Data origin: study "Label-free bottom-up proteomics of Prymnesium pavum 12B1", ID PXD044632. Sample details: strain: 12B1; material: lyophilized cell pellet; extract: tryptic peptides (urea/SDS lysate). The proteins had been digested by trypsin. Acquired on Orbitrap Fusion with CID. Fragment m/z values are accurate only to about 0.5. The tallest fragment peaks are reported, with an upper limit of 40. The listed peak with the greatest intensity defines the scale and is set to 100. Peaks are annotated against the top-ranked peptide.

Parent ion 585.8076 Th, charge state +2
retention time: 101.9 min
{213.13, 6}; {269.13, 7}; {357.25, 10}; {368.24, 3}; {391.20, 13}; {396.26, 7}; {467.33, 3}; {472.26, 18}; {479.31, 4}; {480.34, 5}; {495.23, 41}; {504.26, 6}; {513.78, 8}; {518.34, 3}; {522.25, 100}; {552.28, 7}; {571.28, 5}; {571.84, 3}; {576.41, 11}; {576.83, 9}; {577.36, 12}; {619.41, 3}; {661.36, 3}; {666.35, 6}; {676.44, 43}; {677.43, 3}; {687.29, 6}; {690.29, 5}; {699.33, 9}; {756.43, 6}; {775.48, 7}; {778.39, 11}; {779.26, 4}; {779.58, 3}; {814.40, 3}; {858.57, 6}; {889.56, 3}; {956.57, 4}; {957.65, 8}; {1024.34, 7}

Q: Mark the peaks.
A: 357.25 = y3 +PLK | 472.26 = y4 +D | 619.41 = y5 +F | 676.44 = y6 +G | 775.48 = y7 +V | 889.56 = y8 +N | 522.25 = y10++ +PG | 396.26 = b4 | 495.23 = b5 +V | 552.28 = b6 +G | 699.33 = b7 +F | 814.40 = b8 +D | 368.24 = a4 | 467.33 = a5 | 576.83 = precursor-H2O++ | 677.43 = y6 iso1

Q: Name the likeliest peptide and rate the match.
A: (+27.99)-VPGNVGFDPLK
Confidence in the match: 0.90

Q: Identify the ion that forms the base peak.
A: You are looking at y10++ at m/z 522.25, which corresponds to the last 10 residues (PGNVGFDPLK), charge 2+.

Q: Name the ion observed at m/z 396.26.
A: m/z 396.26 is due to b4, that is, the first 4 residues (VPGN), charge 1+.